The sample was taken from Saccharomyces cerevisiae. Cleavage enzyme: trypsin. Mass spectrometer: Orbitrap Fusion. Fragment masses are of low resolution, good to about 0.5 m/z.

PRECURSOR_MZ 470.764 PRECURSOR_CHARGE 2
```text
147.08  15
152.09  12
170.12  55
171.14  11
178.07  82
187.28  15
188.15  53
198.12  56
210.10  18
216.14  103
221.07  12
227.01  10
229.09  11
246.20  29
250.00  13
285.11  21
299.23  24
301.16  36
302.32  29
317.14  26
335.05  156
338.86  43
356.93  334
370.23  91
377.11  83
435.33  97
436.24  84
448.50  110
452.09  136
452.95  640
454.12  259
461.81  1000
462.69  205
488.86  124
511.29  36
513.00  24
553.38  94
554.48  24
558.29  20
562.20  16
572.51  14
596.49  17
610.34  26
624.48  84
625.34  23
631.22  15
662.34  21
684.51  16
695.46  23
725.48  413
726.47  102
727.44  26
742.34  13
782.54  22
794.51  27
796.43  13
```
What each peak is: y2 at 246.20, y5 at 553.38, y6 at 624.48, y7 at 725.48, b2 at 216.14, b3 at 317.14, b6 at 558.29, b7 at 695.46, b8 at 794.51, b2-H2O at 198.12, b3-H2O at 299.23, b4-H2O at 370.23, a2 at 188.15, p-H2O²⁺ at 461.81, y5 isotope at 554.48, y6 isotope at 625.34, y7 isotope at 726.47
First choice: (cam)-SATAVAHVK
Probability correct: 0.75
Observed mass: 939.513 Da